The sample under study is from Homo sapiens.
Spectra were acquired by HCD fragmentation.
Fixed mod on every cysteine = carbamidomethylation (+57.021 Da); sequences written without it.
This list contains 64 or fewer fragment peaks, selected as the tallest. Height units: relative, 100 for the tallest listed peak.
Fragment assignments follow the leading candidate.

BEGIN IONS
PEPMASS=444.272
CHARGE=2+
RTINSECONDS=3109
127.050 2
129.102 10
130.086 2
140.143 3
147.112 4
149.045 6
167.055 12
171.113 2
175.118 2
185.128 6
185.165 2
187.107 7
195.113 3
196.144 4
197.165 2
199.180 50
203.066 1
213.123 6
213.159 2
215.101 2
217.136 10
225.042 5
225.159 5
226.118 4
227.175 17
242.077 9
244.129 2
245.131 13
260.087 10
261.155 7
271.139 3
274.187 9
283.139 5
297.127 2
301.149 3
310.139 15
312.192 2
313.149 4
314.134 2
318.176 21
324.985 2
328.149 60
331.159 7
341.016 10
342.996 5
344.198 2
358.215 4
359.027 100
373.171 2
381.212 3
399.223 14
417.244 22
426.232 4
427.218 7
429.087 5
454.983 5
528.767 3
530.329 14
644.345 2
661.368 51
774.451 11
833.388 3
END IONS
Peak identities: 147.112 y1; 261.155 y2; 318.176 y3; 417.244 y4; 530.329 y5; 661.368 y6; 774.451 y7; 227.175 b2; 358.215 b3; 129.102 y1-H2O; 130.086 y1-NH3; 244.129 y2-NH3; 301.149 y3-NH3; 644.345 y6-NH3; 199.180 a2; 271.139 internal VGN; 344.198 internal MLV
First choice: IIMLVGNK (almost certain)
Monoisotopic mass: 886.5310 Da; Matched intensity: 37%; Backbone bonds with an ion: 7 of 7; Observed mass: 886.529 Da